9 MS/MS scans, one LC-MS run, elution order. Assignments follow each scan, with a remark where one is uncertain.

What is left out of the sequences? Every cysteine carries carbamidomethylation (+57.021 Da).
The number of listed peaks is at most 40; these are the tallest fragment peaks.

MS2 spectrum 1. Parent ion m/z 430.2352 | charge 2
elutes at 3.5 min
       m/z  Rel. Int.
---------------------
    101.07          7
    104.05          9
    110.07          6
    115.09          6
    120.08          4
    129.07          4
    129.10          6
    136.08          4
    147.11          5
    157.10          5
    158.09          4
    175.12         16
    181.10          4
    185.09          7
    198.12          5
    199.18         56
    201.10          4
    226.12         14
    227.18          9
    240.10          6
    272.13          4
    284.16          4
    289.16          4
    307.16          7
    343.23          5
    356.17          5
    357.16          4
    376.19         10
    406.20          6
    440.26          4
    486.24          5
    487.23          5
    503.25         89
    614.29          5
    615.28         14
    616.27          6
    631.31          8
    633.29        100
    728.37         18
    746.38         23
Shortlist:
  LIEQSNR | probable, 90%
Calculated mass: 858.4559 Da
Explained peaks: 101.07 -> imm Q; 158.09 -> y1-NH3; 175.12 -> y1; 199.18 -> a2; 227.18 -> b2; 272.13 -> y2-NH3; 289.16 -> y2; 376.19 -> y3; 486.24 -> y4-H2O; 487.23 -> y4-NH3; 615.28 -> y5-H2O; 616.27 -> y5-NH3; 633.29 -> y5; 728.37 -> y6-H2O; 746.38 -> y6

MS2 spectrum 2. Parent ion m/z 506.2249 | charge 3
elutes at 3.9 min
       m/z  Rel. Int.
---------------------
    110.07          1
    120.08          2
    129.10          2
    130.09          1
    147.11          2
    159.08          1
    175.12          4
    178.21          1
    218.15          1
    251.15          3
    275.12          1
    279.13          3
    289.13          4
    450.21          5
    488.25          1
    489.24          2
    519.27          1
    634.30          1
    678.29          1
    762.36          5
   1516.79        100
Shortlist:
  ASGPHGAFNGNCEAK | probable, 90%
Calculated mass: 1515.6525 Da
Explained peaks: 110.07 -> imm H; 120.08 -> imm F; 129.10 -> y1-H2O; 130.09 -> y1-NH3; 147.11 -> y1; 159.08 -> b2; 218.15 -> y2; 450.21 -> b5; 678.29 -> y6

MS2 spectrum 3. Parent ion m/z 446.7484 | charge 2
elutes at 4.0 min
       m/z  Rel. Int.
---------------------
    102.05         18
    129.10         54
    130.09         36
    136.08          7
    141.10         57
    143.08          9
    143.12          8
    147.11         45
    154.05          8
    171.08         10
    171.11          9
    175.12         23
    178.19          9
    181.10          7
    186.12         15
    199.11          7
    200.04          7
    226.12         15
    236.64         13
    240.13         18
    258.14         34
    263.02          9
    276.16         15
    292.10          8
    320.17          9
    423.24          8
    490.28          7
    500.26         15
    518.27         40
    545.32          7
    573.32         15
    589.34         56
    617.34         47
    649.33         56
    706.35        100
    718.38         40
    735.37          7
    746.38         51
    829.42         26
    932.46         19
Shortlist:
  RYPTVEK | favoured, 70%
  something unlisted | outside chance, 30%
Explained peaks: 102.05 -> imm E; 129.10 -> y1-H2O; 130.09 -> y1-NH3; 136.08 -> imm Y; 147.11 -> y1; 258.14 -> y2-H2O; 276.16 -> y2; 320.17 -> b2; 490.28 -> a4; 500.26 -> b4-H2O; 518.27 -> b4; 573.32 -> y5; 589.34 -> a5; 617.34 -> b5; 718.38 -> y6-H2O; 746.38 -> b6

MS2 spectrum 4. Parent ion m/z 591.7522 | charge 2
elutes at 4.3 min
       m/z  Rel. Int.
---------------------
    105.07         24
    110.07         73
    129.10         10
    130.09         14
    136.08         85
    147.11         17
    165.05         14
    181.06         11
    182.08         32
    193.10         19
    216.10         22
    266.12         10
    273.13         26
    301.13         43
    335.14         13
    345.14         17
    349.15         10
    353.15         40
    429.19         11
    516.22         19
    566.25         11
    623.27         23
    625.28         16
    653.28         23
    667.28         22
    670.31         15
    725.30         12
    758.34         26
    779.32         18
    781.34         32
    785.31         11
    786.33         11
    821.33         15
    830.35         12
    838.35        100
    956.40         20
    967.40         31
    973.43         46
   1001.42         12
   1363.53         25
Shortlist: unidentified

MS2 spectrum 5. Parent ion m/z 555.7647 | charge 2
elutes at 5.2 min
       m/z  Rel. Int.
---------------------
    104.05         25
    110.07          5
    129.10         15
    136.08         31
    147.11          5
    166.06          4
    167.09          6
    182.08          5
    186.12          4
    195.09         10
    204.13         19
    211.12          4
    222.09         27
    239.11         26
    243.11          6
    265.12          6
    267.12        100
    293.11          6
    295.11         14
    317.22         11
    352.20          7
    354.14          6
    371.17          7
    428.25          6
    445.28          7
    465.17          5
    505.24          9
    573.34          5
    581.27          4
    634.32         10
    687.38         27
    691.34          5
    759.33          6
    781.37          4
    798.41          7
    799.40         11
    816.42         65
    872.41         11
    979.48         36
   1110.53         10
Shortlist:
  MYENQQLGK | secure, 99%
Calculated mass: 1109.5175 Da
Explained peaks: 104.05 -> imm M; 129.10 -> y1-H2O; 136.08 -> imm Y; 147.11 -> y1; 186.12 -> y2-H2O; 204.13 -> y2; 243.11 -> internal NQ; 265.12 -> internal YE-CO; 267.12 -> a2; 293.11 -> internal YE; 295.11 -> b2; 317.22 -> y3; 371.17 -> internal NQQ; 428.25 -> y4-NH3; 445.28 -> y4; 573.34 -> y5; 687.38 -> y6; 798.41 -> y7-H2O; 816.42 -> y7; 979.48 -> y8

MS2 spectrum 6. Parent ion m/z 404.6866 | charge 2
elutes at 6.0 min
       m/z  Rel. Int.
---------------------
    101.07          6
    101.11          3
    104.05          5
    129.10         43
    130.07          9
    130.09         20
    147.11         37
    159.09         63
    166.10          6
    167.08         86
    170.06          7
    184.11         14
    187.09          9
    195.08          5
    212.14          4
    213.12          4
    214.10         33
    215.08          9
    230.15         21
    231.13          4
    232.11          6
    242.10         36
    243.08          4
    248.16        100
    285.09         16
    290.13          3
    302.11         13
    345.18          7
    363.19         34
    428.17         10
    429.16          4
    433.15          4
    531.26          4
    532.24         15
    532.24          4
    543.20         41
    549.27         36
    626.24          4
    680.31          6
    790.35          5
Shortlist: none found

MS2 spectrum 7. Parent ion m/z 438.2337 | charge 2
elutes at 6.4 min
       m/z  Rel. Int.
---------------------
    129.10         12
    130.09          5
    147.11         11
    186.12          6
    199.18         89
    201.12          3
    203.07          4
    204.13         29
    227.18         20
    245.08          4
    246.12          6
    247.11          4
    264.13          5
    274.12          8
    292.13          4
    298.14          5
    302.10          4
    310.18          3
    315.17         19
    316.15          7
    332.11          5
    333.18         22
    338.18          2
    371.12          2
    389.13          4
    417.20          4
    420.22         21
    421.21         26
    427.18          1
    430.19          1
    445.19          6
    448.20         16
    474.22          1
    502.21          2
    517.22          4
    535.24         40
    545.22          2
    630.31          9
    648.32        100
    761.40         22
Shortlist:
  NLSDSLAR | favoured, 65%
  NLSVSEAR | outside chance, 5%
  something unlisted | outside chance, 30%
More than one sequence is compatible with the scan.
Explained peaks (best match): 298.14 -> b3-NH3; 315.17 -> b3; 316.15 -> internal LSD; 430.19 -> b4; 517.22 -> b5; 630.31 -> b6; 648.32 -> y6; 761.40 -> y7

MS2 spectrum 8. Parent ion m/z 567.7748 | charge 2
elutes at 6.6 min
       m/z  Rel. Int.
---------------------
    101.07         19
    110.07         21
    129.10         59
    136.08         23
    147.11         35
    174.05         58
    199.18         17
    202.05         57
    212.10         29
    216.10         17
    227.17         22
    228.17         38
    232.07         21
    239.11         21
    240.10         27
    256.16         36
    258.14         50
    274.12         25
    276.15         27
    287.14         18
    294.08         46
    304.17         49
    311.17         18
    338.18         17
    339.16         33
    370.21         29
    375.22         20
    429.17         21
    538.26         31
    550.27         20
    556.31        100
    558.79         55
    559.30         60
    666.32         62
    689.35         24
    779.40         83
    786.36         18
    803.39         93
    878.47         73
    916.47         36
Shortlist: unassigned

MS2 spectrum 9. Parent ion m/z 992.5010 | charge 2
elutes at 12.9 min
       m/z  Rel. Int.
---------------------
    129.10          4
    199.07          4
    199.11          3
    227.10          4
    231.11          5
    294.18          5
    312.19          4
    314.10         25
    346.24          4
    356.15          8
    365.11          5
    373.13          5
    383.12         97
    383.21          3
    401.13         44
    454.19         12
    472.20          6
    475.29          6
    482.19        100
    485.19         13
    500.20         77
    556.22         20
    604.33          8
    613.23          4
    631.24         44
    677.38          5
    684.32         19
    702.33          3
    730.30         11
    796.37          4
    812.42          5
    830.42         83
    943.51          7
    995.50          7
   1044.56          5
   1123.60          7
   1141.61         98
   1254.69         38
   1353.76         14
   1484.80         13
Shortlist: not identified

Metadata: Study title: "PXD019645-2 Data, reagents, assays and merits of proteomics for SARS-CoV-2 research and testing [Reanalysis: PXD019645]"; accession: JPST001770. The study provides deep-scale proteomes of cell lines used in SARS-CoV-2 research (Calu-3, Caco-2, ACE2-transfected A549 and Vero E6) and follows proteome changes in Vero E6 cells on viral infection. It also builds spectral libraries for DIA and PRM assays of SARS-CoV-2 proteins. The proteins had been digested by trypsin. Acquired on Orbitrap Fusion Lumos.